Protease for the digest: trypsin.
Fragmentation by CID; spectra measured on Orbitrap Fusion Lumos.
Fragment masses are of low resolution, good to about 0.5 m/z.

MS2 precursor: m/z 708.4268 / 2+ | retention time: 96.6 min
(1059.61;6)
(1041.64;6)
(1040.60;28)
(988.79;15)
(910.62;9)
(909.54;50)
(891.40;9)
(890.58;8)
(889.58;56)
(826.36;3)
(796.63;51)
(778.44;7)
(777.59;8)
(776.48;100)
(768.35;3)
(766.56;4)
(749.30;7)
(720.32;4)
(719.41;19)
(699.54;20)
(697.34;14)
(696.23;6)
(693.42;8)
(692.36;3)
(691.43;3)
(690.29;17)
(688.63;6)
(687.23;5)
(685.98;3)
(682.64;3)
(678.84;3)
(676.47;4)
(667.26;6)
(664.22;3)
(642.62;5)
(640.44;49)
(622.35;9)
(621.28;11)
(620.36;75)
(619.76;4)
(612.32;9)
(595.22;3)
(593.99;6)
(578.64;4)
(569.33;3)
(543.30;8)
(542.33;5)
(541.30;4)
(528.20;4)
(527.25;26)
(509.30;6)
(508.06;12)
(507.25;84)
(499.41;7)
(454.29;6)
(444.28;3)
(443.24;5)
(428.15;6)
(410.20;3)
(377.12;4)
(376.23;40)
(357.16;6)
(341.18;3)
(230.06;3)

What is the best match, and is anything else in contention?
- ADGLAVIGVLMK(+229.16), 99%

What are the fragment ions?
776.48 is y5 | 507.25 is y2 | 620.36 is y3 | 889.58 is y6 | 796.63 is b9 | 909.54 is b10 | 640.44 is b7 | 376.23 is y1 | 1040.60 is b11 | 527.25 is b6 | 699.54 is precursor-H2O²⁺ | 719.41 is y4 | 988.79 is y7 | 697.34 is b8 | 508.06 is y2 iso1 | 621.28 is y3 iso1 | 910.62 is b10 iso1 | 612.32 is a7 | 891.40 is b10-H2O | 777.59 is y5 iso1 | 890.58 is y6 iso1 | 428.15 is b5 | 357.16 is b4 | 1059.61 is y8 | 720.32 is y4 iso1 | 377.12 is y1 iso1 | 528.20 is b6 iso1 | 410.20 is b5-H2O

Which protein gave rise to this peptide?
Carbonic anhydrase 1 (CA1, P00915), residues 139 to 150.

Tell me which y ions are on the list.
y1, y2, y3, y4, y5, y6, y7 and y8.

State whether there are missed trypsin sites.
No missed sites.